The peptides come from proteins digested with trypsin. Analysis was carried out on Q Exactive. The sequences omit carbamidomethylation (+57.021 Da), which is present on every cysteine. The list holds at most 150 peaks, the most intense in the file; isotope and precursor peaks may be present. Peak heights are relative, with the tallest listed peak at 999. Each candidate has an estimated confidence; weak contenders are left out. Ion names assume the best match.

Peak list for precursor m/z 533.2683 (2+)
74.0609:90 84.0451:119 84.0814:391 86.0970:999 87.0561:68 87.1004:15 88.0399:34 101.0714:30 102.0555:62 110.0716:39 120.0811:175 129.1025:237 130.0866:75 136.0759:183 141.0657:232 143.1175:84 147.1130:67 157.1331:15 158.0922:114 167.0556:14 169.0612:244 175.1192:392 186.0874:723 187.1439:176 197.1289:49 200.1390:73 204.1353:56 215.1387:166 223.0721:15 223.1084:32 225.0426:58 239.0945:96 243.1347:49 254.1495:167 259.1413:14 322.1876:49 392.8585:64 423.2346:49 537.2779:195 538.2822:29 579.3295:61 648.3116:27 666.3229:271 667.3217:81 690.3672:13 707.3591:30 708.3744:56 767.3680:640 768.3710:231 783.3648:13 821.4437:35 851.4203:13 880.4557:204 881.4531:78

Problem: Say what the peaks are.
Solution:
ion	m/z
immonium T	74.0609
immonium E-18	84.0451
immonium L/I	86.0970
immonium N	87.0561
immonium L/I isotope	87.1004
immonium E	102.0555
immonium F	120.0811
a2	158.0922
b2-17	169.0612
y1	175.1192
b2	186.0874
internal-IT-28	187.1439
internal-IT-18	197.1289
internal-IT	215.1387
y2-17	259.1413
y3	423.2346
y4	537.2779
y4 isotope	538.2822
y5-18	648.3116
y5	666.3229
y5 isotope	667.3217
y6	767.3680
y6 isotope	768.3710
y7	880.4557
y7 isotope	881.4531

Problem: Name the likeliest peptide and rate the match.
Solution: ANITENFTR
Match confidence: 99%